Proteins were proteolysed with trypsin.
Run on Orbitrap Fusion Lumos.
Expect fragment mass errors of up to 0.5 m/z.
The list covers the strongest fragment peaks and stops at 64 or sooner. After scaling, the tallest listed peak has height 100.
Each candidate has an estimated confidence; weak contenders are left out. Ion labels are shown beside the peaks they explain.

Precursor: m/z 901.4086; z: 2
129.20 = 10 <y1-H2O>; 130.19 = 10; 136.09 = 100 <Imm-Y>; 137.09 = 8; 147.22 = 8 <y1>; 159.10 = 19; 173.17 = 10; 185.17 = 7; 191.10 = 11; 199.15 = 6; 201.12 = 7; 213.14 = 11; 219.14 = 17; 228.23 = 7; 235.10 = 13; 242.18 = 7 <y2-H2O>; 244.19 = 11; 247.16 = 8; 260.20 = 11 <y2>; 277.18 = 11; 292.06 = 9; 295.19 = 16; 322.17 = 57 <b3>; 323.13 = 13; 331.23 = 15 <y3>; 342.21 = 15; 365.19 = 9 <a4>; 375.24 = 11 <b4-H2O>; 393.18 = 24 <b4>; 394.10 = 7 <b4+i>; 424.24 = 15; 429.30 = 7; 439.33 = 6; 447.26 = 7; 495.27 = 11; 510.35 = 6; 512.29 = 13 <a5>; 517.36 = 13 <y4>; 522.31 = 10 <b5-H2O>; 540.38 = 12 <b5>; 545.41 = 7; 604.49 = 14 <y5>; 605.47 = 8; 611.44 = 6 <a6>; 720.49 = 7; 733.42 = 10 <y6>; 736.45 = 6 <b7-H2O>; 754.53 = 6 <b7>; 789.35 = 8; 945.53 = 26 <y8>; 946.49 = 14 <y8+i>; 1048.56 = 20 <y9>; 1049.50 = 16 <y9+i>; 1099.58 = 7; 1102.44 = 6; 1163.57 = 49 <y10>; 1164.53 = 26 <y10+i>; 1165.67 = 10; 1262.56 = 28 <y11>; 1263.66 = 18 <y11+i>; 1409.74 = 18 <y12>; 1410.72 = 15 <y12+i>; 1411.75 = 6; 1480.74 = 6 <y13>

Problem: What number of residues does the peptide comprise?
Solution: The peptide is 16 residues long.

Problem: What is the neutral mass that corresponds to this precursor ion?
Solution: Using (m/z − 1.00728) × 2, the mass is 1800.803 Da.

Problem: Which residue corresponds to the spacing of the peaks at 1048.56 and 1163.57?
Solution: Gap of 115.01 observed, consistent with residue mass 115.03 for aspartate (D).

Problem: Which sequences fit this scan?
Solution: TGYAFVDCPDESWALK
Estimated confidence: 99%

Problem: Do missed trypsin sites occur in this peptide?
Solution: Zero.

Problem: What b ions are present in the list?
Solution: b3, b4, b5 and b7.

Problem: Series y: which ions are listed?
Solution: y1, y2, y3, y4, y5, y6, y8, y9, y10, y11, y12 and y13.

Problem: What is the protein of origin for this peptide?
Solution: Insulin-like growth factor 2 mRNA-binding protein 3 (IGF2BP3, O00425), residues 37 to 52.